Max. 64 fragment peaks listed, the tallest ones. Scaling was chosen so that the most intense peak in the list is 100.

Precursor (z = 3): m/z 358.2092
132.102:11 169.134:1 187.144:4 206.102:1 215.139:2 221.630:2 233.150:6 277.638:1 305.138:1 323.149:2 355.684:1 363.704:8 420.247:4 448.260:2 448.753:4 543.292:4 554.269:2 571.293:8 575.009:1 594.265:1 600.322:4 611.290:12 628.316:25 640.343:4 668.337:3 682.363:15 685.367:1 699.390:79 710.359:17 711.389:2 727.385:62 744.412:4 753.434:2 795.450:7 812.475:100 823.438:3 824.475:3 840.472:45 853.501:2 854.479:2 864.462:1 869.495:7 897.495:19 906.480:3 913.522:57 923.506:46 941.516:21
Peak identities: 132.102: y(1)+ +I | 233.150: y(2)+ +T | 221.630: b(3)++ +RER | 571.293: b(4)+ +E | 628.316: b(5)+ +G | 727.385: b(6)+ +V | 840.472: b(7)+ +I | 941.516: b(8)+ +T | 215.139: y(2)-H2O+ | 554.269: b(4)-NH3+ | 277.638: b(4)-NH3++ | 611.290: b(5)-NH3+ | 710.359: b(6)-NH3+ | 355.684: b(6)-NH3++ | 823.438: b(7)-NH3+ | 923.506: b(8)-H2O+ | 600.322: a(5)+ | 699.390: a(6)+ | 812.475: a(7)+ | 913.522: a(8)+
Possible peptides:
1. REREGVITI - 99%
Modifications: none | Molecular formula: C45H81N15O15 | Calculated mass: 1071.6037 Da | Mass error: +2.0 ppm | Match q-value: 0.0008 | Organism: Homo sapiens | Precursor neutral mass: 1071.606 Da | Order taken from the database: R1-R3

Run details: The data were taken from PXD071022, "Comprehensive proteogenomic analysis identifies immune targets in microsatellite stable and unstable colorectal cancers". organism=Homo sapiens. Conditions of this sample: material: primary tumor tissue (large intestine); clinical group: mucinous adenocarcinoma; extract: HLA class I peptides (W6/32 immunoprecipitation). Digestion enzyme: none used. The mass spectrometer was Orbitrap Ascend.